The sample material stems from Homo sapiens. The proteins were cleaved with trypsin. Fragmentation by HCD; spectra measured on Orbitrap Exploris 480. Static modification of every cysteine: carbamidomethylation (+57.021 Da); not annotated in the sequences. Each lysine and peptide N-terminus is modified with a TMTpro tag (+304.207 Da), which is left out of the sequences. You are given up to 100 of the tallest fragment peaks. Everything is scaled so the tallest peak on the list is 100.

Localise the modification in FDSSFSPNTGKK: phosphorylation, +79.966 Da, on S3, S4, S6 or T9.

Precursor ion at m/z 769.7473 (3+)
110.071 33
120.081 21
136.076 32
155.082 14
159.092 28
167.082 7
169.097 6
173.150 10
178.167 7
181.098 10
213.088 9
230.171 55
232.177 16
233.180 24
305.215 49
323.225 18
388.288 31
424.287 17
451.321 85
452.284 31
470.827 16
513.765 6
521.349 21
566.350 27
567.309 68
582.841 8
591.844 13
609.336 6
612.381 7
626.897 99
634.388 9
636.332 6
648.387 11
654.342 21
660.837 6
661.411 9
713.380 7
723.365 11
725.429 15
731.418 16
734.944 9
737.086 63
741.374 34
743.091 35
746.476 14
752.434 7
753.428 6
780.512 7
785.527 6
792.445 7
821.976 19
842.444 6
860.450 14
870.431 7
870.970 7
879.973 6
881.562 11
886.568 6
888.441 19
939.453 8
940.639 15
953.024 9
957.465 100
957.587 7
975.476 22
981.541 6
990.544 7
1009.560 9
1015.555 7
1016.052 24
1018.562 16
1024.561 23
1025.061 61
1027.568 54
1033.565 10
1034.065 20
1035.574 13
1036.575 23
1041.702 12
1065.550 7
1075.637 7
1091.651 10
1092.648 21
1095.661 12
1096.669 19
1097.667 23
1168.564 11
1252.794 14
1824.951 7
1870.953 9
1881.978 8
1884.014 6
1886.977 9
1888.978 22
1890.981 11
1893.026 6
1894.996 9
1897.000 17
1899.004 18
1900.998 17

S6 bears the modification, and the peptide is FDSSFS(ph)PNTGKK. b4 at 741.374 and b5 at 888.441 will fit S6 but will not fit S4. Placement on S6 fits b3 at 654.342, b4 at 741.374 and b5 at 888.441; placement on S3 does not. There is a fit between y4++ at 521.349, y6++ at 626.897 and y6 at 1252.794 and S6, and none between y4++ at 521.349, y6++ at 626.897 and y6 at 1252.794 and T9.

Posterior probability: 0.99
Fragment annotation: immonium F (120.081), cleaved tag (305.215), a1 (424.287), y1 (451.321), b1 (452.284), y3++ (470.827), y4++ (521.349), b2 (567.309), y6++ (626.897), b3-H2O (636.332), b3 (654.342), y7-H3PO4++ (661.411), a4 (713.380), b4-H2O (723.365), y8-H3PO4++ (734.944), parent-H3PO4+++ (737.086), b4 (741.374), y10-H3PO4++ (821.976), a5 (860.450), b5-H2O (870.431), y10++ (870.970), b11-H3PO4++ (879.973), b5 (888.441), y3 (940.639), b6-H3PO4 (957.465), y4 (1041.702), b8-H3PO4 (1168.564), y6 (1252.794)